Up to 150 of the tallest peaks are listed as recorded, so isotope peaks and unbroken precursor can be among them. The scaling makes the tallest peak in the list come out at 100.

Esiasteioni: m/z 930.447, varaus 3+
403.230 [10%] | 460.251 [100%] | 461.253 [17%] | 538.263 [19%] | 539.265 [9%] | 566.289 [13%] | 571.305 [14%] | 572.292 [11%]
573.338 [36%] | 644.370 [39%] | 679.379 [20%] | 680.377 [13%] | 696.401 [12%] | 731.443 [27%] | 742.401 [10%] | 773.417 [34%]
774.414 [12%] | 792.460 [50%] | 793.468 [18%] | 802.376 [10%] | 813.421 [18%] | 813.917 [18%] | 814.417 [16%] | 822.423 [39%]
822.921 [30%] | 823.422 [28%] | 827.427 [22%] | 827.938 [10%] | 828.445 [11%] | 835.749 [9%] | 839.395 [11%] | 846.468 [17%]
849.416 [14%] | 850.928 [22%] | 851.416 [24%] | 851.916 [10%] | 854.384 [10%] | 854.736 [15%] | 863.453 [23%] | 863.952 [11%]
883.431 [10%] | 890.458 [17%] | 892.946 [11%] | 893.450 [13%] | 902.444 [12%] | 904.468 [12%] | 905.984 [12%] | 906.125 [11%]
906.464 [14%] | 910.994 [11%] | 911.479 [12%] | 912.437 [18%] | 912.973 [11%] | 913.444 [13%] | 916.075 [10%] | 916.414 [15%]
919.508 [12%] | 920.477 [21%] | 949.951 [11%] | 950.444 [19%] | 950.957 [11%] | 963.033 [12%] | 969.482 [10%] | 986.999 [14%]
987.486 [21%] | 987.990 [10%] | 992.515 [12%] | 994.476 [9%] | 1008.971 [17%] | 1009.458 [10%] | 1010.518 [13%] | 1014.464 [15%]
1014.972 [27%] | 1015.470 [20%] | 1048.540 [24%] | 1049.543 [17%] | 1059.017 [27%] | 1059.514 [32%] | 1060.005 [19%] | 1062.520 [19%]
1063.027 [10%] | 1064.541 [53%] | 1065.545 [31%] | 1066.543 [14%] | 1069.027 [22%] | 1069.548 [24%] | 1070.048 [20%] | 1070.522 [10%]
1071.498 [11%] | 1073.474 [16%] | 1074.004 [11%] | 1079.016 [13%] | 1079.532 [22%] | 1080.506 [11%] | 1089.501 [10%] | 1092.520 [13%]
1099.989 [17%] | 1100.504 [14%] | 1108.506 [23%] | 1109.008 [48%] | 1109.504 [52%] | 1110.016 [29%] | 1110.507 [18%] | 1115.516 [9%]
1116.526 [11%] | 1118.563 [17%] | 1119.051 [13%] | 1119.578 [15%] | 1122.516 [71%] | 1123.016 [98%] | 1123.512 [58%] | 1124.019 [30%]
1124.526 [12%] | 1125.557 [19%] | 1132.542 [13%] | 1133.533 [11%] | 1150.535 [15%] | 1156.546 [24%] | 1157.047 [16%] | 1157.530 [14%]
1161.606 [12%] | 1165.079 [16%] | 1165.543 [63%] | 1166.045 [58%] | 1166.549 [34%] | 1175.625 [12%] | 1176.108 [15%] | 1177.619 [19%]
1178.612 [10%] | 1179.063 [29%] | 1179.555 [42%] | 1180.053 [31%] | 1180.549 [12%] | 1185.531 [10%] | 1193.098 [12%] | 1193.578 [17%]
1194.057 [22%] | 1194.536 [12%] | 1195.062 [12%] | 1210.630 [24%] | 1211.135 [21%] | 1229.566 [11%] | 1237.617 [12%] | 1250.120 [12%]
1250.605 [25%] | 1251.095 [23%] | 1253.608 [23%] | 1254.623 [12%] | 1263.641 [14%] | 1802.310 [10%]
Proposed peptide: IDQ[Deamidated]TLTQ[Deamidated]DATGTMSYLQFEALGLDR (70%); or IDQ[Deamidated]TLTQDATGTMSYLQFEALGLDR at M+1 (15%); or IDQTLTQ[Deamidated]DATGTMSYLQFEALGLDR at M+1 (10%)
What each peak is, taking the likeliest candidate: y_3 at 403.23; y_4 at 460.25; y_4 isotope at 461.25; b_5 at 572.29; y_5 at 573.34; y_6 at 644.37; y_7 at 773.42; y_7 isotope at 774.41; b_7 at 802.38; y_14^2 at 822.42; y_14^2 isotope at 822.92; y_14^2 2nd isotope at 823.42; y_15^2 at 850.93; y_16-NH3^2 at 892.95; y_16-NH3^2 isotope at 893.45; y_8 at 920.48; y_18^2 at 994.48; y_9 at 1048.54; y_9 isotope at 1049.54; y_19^2 at 1059.02; y_19^2 isotope at 1059.51; b_10-H2O at 1071.50; b_10 at 1089.50; y_20-H2O^2 at 1100.50; y_21-NH3^2 at 1157.53; y_10 at 1161.61; b_12-H2O at 1229.57

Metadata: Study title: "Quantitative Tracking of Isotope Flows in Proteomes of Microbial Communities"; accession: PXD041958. Sample conditions: organism: acid mine drainage microbial community; material: biofilm; time: time point 0; setting: laboratory bioreactor, 40 °C, aerobic. Proteolytic enzyme: trypsin. Setup: LTQ Orbitrap Velos, CID.